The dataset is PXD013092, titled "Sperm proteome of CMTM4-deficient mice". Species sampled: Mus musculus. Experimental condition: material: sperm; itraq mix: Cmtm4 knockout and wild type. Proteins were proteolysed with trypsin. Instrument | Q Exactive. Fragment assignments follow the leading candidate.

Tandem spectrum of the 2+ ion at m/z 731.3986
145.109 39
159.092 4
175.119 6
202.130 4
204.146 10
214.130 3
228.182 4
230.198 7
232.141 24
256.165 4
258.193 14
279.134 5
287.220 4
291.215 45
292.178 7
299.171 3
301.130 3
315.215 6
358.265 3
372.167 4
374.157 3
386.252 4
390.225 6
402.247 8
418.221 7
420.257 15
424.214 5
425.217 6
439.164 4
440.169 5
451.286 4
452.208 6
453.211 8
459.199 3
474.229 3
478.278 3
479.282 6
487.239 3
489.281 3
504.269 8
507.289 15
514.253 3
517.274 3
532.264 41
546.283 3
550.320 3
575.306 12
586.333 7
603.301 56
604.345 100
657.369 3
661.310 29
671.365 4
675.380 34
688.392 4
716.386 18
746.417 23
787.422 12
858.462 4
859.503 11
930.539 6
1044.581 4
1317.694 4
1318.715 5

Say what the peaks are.
m/z 145.109: tag ion
m/z 159.092: Imm-W
m/z 204.146: a(1)
m/z 232.141: b(1)
m/z 256.165: internal ALA
m/z 291.215: y(1)
m/z 299.171: internal NAL
m/z 301.130: internal WN
m/z 372.167: internal WNA
m/z 390.225: a(2)
m/z 402.247: y(2)-H2O
m/z 418.221: b(2)
m/z 420.257: y(2)
m/z 489.281: y(3)-H2O
m/z 504.269: a(3)
m/z 507.289: y(3)
m/z 514.253: b(3)-H2O
m/z 532.264: b(3)
m/z 575.306: a(4)
m/z 586.333: y(4)-H2O
m/z 603.301: b(4)
m/z 604.345: y(4)
m/z 657.369: y(5)-H2O
m/z 675.380: y(5)
m/z 688.392: a(5)
m/z 716.386: b(5)
m/z 746.417: y(6)
m/z 787.422: b(6)
m/z 858.462: b(7)
m/z 859.503: y(7)
m/z 930.539: y(8)
m/z 1044.581: y(9)

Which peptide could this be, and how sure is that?
(itraq4)-SWNALAAPSEK(itraq4)
P(correct): 0.99

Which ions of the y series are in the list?
y1, y2, y3, y4, y5, y6, y7, y8 and y9.